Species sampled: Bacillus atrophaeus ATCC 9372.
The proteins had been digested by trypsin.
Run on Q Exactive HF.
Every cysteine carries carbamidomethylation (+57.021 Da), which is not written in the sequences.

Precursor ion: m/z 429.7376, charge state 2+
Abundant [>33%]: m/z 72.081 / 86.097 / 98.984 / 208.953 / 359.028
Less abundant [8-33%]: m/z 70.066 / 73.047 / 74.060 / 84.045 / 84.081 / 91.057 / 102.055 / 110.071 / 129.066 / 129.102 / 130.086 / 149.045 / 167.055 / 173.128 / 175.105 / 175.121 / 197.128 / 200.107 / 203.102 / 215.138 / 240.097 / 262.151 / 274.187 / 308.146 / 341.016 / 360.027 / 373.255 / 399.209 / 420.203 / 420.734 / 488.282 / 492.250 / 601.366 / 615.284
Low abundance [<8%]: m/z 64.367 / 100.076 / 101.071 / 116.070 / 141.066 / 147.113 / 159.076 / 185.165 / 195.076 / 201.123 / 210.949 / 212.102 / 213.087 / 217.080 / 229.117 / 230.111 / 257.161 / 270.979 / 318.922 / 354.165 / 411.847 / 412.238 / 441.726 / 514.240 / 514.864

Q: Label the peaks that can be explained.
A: {"y1 +R": 175.12, "y2 +V": 274.19, "y3 +V": 373.26, "y4 +D": 488.28, "y5 +L": 601.37, "y2-NH3": 257.16, "b2-H2O": 240.10, "b3-NH3": 354.17, "a1": 101.07, "a2": 230.11, "parent-H2O²⁺": 420.73, "V immonium": 72.08, "E-H2O immonium": 84.05, "L/I immonium": 86.10, "E immonium": 102.06}

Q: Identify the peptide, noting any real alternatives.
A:
- QELDVVR (prob. 0.99)

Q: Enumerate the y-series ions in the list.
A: y1, y2, y3, y4 and y5.